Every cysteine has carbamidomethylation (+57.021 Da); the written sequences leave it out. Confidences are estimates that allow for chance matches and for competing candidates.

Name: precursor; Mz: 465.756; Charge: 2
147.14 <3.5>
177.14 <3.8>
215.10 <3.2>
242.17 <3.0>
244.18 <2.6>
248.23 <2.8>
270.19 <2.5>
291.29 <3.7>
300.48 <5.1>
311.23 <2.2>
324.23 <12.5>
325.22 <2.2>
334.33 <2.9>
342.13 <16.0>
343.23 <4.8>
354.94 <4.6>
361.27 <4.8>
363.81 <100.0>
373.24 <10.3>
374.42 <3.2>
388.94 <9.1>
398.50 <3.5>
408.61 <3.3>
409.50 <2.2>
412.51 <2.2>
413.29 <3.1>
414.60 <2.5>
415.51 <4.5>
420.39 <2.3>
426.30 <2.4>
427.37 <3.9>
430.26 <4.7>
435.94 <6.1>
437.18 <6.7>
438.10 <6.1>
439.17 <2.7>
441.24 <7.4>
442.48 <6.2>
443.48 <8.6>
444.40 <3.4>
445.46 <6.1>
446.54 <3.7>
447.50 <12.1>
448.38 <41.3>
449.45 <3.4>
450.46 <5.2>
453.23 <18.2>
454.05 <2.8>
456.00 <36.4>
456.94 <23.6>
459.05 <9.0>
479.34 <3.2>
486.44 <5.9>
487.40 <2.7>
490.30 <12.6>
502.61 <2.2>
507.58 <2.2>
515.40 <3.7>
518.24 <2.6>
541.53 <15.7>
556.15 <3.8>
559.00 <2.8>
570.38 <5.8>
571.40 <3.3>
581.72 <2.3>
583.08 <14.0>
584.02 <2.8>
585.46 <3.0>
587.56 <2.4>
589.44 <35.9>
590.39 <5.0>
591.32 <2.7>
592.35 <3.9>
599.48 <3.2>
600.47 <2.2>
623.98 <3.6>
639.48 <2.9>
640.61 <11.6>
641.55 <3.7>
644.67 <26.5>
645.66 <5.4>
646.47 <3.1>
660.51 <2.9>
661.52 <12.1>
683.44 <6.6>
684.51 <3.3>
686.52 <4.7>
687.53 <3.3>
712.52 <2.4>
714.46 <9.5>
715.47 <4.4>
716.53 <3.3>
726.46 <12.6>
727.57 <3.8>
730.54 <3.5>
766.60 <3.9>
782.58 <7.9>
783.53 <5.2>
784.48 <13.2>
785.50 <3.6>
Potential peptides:
1. GFHVELTK | 0.99
PTMs: none; Molecular formula: C43H67N11O12; Bond coverage: 6 of 7; Protein match: Pyrimidine-nucleoside phosphorylase (pdp, P39142); Location: 129-136; Precursor neutral mass: 929.497 Da; Termini: one end was not made by the enzyme
Fragment assignments: 147.14 -> y1 | 177.14 -> a2 | 248.23 -> y2 | 324.23 -> b3-H2O | 342.13 -> b3 | 361.27 -> y3 | 363.81 -> y6 2+ | 441.24 -> b4 | 490.30 -> y4 | 570.38 -> b5 | 589.44 -> y5 | 590.39 -> y5 isotope | 683.44 -> b6 | 684.51 -> b6 isotope | 726.46 -> y6 | 727.57 -> y6 isotope | 784.48 -> b7 | 785.50 -> b7 isotope

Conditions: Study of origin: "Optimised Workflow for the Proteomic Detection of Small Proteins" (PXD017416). Species of origin: Bacillus subtilis subsp. subtilis str. 168. Conditions of this sample: strain: 168 trp+; material: cells (intracellular proteins); extract: Lys-C digest; method: LTQ Orbitrap Elite, CID. Note that fragmentation was by CID. The fragment scans are low resolution (about ±0.5 m/z).